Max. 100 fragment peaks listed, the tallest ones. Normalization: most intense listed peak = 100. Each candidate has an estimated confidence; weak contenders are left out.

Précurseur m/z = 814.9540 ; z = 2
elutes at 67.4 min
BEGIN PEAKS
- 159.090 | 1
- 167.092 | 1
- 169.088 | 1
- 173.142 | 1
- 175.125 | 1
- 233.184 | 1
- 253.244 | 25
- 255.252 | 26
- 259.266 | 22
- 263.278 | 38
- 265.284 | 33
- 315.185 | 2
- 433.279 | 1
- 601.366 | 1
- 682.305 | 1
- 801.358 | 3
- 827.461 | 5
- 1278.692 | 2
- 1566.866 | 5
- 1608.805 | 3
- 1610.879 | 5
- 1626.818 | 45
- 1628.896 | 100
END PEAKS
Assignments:
mz,ion
1628.90,precursor
Top hit: [+304.2071]-SLSEEEAQK[+304.2071]
Estimated confidence: 60%
Competing matches: n/a

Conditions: In terms of species, the sample is from Cricetulus griseus. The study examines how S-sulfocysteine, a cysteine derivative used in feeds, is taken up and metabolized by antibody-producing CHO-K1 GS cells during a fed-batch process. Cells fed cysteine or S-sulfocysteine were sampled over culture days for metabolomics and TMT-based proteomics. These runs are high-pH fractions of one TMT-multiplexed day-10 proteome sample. Recorded for this sample: run type: fraction series; strain: CHO-K1 GS; material: cells; extract: tryptic peptides, high pH reversed-phase fraction; fraction: fraction 1. Enzyme used for proteolysis: trypsin. Spectra were acquired on timsTOF Pro.